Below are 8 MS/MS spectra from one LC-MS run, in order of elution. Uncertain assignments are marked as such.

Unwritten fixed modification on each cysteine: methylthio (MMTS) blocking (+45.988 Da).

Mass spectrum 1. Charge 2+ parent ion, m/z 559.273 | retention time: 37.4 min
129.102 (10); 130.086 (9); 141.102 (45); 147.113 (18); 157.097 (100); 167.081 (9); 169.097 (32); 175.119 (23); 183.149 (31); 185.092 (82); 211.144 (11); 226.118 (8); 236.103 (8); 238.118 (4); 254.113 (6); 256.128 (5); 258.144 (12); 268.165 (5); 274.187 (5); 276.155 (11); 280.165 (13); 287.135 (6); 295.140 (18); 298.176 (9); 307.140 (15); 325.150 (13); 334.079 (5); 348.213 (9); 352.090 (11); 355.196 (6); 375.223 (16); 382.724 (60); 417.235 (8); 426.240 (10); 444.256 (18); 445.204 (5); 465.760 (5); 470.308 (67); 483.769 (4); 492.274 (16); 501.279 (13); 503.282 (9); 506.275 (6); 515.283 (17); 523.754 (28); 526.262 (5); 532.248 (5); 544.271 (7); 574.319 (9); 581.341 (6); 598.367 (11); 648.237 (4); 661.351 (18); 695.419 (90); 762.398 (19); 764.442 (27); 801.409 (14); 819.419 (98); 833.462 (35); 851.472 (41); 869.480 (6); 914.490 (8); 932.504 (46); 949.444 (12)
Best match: APSS[Phospho]PQPVVR
Estimated confidence: confident, 99%
Annotation:
| m/z | ion |
|---|---|
| 141.102 | a2 |
| 169.097 | b2 |
| 175.119 | y1 |
| 238.118 | b3-H2O |
| 256.128 | b3 |
| 274.187 | y2 |
| 325.150 | b4-H3PO4 |
| 334.079 | internal-PSS[Phospho]-H2O |
| 348.213 | y6^2 |
| 352.090 | internal-PSS[Phospho] |
| 382.724 | y7-H3PO4^2 |
| 426.240 | y8-H3PO4^2 |
| 470.308 | y4 |
| 523.754 | y9^2 |
| 581.341 | y5-NH3 |
| 598.367 | y5 |
| 648.237 | b6 |
| 695.419 | y6 |
| 764.442 | y7-H3PO4 |
| 851.472 | y8-H3PO4 |
| 949.444 | y8 |

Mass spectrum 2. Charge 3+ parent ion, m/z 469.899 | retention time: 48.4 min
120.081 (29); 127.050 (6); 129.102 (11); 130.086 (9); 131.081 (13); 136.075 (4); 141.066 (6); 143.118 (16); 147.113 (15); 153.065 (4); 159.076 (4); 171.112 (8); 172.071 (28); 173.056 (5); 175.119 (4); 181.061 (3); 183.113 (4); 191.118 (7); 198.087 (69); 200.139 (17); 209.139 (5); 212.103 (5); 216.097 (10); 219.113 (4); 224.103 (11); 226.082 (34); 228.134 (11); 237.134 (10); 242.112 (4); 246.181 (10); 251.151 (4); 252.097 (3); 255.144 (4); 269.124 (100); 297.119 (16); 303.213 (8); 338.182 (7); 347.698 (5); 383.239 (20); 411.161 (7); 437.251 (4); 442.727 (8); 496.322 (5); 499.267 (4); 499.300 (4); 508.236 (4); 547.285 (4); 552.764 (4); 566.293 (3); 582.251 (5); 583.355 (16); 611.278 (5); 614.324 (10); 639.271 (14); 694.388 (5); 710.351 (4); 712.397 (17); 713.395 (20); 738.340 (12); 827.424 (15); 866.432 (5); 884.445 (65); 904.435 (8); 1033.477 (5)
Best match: GD[Dehydrated]AAGGLGDESLHVK
Estimated confidence: possible, 60%
Annotation:
| m/z | ion |
|---|---|
| 127.050 | a2 |
| 129.102 | y1-H2O |
| 130.086 | y1-NH3 |
| 143.118 | internal-GL-CO |
| 147.113 | y1 |
| 171.112 | internal-GL |
| 173.056 | internal-GD |
| 198.087 | a3 |
| 209.139 | internal-HV-CO |
| 226.082 | b3 |
| 228.134 | internal-GGL |
| 237.134 | internal-HV |
| 246.181 | y2 |
| 251.151 | internal-LH |
| 269.124 | a4 |
| 297.119 | b4 |
| 338.182 | internal-SLH |
| 347.698 | y6-H2O^2 |
| 383.239 | y3 |
| 411.161 | b6 |
| 437.251 | internal-SLHV |
| 442.727 | y8^2 |
| 496.322 | y4 |
| 499.267 | y9^2 |
| 547.285 | y11-H2O^2 |
| 583.355 | y5 |
| 694.388 | y6-H2O |
| 712.397 | y6 |
| 827.424 | y7 |
| 866.432 | y8-H2O |
| 884.445 | y8 |

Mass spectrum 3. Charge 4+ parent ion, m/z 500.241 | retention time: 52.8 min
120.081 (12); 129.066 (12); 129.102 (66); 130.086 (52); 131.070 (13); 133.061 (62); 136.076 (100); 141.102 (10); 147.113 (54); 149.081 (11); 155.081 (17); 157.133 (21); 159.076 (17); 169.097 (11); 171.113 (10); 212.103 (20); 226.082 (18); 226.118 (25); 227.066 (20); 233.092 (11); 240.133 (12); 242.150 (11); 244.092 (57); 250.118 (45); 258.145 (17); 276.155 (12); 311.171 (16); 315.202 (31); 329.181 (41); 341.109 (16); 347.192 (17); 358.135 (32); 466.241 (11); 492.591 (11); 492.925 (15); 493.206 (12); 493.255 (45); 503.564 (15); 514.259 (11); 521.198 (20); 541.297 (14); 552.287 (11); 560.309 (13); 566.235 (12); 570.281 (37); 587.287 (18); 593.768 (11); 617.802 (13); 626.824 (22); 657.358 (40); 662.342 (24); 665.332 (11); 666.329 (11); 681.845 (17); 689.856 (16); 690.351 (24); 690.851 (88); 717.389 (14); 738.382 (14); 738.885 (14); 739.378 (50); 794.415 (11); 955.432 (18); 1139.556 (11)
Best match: no confident match

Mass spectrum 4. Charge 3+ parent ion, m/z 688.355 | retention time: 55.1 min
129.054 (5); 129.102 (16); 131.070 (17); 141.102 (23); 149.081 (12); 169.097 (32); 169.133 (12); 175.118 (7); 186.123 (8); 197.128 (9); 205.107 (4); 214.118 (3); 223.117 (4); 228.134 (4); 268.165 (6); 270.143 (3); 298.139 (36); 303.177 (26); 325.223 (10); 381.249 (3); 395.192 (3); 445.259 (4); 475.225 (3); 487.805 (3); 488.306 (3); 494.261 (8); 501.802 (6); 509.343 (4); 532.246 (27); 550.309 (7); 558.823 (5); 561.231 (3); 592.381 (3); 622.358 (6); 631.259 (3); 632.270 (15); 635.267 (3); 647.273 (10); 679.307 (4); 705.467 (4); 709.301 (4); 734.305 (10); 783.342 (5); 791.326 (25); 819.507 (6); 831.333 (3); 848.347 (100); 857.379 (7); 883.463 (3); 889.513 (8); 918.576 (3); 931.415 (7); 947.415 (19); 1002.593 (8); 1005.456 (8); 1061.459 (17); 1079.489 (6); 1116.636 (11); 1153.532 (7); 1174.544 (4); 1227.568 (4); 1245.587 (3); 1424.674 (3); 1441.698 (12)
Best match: PAEPVKPVALNVGGSDGGDGAR
Estimated confidence: confident, 99%
Annotation:
| m/z | ion |
|---|---|
| 141.102 | a2 |
| 169.097 | b2 |
| 169.133 | internal-PV-CO |
| 175.118 | y1 |
| 186.123 | internal-NV-CO |
| 197.128 | internal-PV |
| 214.118 | internal-NV |
| 228.134 | internal-LN |
| 268.165 | internal-PVA |
| 270.143 | a3 |
| 298.139 | b3 |
| 303.177 | y3 |
| 325.223 | internal-PVK |
| 381.249 | internal-PVAL |
| 395.192 | b4 |
| 445.259 | b9^2 |
| 475.225 | y5 |
| 494.261 | b5 |
| 501.802 | b10^2 |
| 532.246 | y6 |
| 550.309 | b11-NH3^2 |
| 558.823 | b11^2 |
| 592.381 | internal-PVKPVA |
| 622.358 | b6 |
| 647.273 | y7 |
| 734.305 | y8 |
| 791.326 | y9 |
| 848.347 | y10 |
| 883.463 | y19^2 |
| 889.513 | b9 |
| 947.415 | y11 |
| 1002.593 | b10 |
| 1061.459 | y12 |
| 1116.636 | b11 |
| 1174.544 | y13 |
| 1227.568 | y14-H2O |
| 1245.587 | y14 |
| 1424.674 | y16-NH3 |
| 1441.698 | y16 |

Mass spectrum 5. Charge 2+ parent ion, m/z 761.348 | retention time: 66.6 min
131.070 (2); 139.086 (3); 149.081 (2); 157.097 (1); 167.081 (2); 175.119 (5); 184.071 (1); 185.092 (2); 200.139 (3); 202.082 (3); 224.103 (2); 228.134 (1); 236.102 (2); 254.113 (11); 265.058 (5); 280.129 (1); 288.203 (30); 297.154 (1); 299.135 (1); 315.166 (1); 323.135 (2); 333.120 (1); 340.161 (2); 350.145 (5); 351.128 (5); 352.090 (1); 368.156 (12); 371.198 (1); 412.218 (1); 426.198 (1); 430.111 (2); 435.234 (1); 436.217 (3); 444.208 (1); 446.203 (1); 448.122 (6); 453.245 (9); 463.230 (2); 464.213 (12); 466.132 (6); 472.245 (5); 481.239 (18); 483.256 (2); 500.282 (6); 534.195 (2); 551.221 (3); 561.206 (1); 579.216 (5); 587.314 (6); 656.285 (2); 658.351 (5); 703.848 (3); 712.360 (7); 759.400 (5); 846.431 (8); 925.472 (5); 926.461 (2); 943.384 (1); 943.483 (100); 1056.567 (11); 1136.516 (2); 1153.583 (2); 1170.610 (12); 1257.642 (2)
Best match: S[Phospho]PSNLPSTASPDLR
Estimated confidence: probable, 90%
Annotation:
| m/z | ion |
|---|---|
| 157.097 | internal-PS-CO |
| 167.081 | b2-H3PO4 |
| 175.119 | y1 |
| 184.071 | internal-SN-H2O |
| 185.092 | internal-PS |
| 200.139 | internal-NL-CO |
| 202.082 | internal-SN |
| 228.134 | internal-NL |
| 254.113 | b3-H3PO4 |
| 265.058 | b2 |
| 288.203 | y2 |
| 297.154 | internal-SNL-H2O |
| 299.135 | internal-PSN |
| 315.166 | internal-SNL |
| 352.090 | b3 |
| 368.156 | b4-H3PO4 |
| 371.198 | y7-H2O^2 |
| 412.218 | internal-PSNL |
| 444.208 | internal-PSTAS |
| 448.122 | b4-H2O |
| 466.132 | b4 |
| 472.245 | y9^2 |
| 481.239 | b5-H3PO4 |
| 483.256 | y4-NH3 |
| 500.282 | y4 |
| 551.221 | a5 |
| 561.206 | b5-H2O |
| 579.216 | b5 |
| 587.314 | y5 |
| 658.351 | y6 |
| 712.360 | precursor-H3PO4^2 |
| 759.400 | y7 |
| 846.431 | y8 |
| 925.472 | y9-H2O |
| 926.461 | y9-NH3 |
| 943.483 | y9 |
| 1056.567 | y10 |
| 1136.516 | b12-H3PO4 |
| 1153.583 | y11-NH3 |
| 1170.610 | y11 |
| 1257.642 | y12 |

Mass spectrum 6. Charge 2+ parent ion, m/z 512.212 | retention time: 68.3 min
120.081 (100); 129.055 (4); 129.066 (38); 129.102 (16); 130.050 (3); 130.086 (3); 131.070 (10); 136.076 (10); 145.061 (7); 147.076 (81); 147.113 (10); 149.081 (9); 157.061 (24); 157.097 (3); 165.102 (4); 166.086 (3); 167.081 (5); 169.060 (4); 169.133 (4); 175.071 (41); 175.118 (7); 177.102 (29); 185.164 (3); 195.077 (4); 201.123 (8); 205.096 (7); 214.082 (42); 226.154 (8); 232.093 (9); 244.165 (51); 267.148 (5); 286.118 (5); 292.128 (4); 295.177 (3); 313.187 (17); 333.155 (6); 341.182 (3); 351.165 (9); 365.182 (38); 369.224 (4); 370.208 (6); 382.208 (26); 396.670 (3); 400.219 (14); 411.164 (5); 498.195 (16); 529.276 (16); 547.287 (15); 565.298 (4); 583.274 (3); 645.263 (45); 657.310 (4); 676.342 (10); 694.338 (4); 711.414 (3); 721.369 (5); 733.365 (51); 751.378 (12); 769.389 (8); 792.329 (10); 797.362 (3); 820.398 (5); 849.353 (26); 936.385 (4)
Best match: SSGFFSS[Phospho]PK
Estimated confidence: confident, 99%
Annotation:
| m/z | ion |
|---|---|
| 120.081 | immonium F |
| 129.102 | y1-H2O |
| 130.086 | y1-NH3 |
| 145.061 | internal-SG |
| 147.076 | a2 |
| 147.113 | y1 |
| 157.061 | b2-H2O |
| 175.071 | b2 |
| 177.102 | internal-GF-CO |
| 205.096 | internal-GF |
| 214.082 | b3-H2O |
| 226.154 | y2-H2O |
| 232.093 | b3 |
| 244.165 | y2 |
| 292.128 | internal-SGF |
| 313.187 | y3-H3PO4 |
| 396.670 | y6^2 |
| 400.219 | y4-H3PO4 |
| 411.164 | y3 |
| 498.195 | y4 |
| 547.287 | y5-H3PO4 |
| 645.263 | y5 |
| 751.378 | y7-H3PO4 |
| 792.329 | y6 |
| 849.353 | y7 |
| 936.385 | y8 |

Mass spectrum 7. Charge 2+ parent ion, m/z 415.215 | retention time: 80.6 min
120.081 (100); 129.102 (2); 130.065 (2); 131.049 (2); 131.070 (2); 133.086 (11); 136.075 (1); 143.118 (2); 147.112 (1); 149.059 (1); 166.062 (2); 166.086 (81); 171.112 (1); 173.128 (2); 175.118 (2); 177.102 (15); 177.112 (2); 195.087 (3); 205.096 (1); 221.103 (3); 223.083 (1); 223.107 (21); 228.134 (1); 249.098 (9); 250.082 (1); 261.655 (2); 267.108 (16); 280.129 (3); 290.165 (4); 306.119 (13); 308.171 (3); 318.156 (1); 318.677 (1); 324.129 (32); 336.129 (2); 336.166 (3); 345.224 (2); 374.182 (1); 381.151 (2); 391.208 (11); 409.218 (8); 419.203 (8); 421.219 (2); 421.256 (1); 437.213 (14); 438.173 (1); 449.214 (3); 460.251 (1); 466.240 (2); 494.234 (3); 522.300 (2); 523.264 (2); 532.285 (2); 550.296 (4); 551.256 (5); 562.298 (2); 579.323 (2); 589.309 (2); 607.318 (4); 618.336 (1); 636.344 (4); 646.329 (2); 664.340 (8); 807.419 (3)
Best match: EHGLLGGF
Estimated confidence: probable, 90%
Annotation:
| m/z | ion |
|---|---|
| 120.081 | immonium F |
| 143.118 | internal-GL-CO |
| 166.086 | y1 |
| 171.112 | internal-GL |
| 195.087 | internal-HG |
| 205.096 | y2-H2O |
| 223.107 | y2 |
| 228.134 | internal-LGG |
| 249.098 | b2-H2O |
| 267.108 | b2 |
| 280.129 | y3 |
| 306.119 | b3-H2O |
| 308.171 | internal-HGL |
| 324.129 | b3 |
| 409.218 | a4 |
| 419.203 | b4-H2O |
| 421.256 | internal-HGLL |
| 437.213 | b4 |
| 522.300 | a5 |
| 532.285 | b5-H2O |
| 550.296 | b5 |
| 579.323 | a6 |
| 589.309 | b6-H2O |
| 607.318 | b6 |
| 636.344 | a7 |
| 646.329 | b7-H2O |
| 664.340 | b7 |

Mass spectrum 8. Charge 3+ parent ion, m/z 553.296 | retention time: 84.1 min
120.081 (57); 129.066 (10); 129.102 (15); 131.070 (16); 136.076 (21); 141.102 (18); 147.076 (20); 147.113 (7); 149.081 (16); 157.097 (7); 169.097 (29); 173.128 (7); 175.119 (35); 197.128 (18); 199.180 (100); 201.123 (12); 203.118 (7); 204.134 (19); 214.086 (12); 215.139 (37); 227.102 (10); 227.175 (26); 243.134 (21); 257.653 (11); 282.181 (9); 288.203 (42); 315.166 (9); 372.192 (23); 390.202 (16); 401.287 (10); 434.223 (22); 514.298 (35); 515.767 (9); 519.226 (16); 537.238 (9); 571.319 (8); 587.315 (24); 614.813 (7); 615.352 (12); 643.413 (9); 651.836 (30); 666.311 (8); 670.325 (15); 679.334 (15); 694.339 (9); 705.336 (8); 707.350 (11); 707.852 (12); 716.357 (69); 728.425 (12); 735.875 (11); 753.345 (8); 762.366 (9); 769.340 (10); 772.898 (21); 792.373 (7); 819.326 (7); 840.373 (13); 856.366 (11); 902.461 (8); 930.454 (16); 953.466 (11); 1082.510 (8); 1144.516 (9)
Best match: LLEEAPSPALTPELR, carrying a sodium ion in place of a proton (+21.982 Da) at an undetermined site
Estimated confidence: probable, 90%
Annotation:
| m/z | ion |
|---|---|
| 175.119 | y1 |
| 199.180 | a2 |
| 227.175 | b2 |
| 257.653 | y4^2 |
| 282.181 | internal-PAL |
| 288.203 | y2 |
| 514.298 | y4 |
| 651.836 | y12^2 |
| 707.350 | y13-H2O^2 |
| 707.852 | y13-H2O^2 13C |
| 716.357 | y13^2 |
| 728.425 | y6 |
| 762.366 | b7 |
| 772.898 | y14^2 |
| 902.461 | a9 |
| 930.454 | b9 |

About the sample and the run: Species: Marchantia polymorpha. Protein cleavage by trypsin. Mass spectrometer: Orbitrap Exploris 480. Fragmentation method: HCD.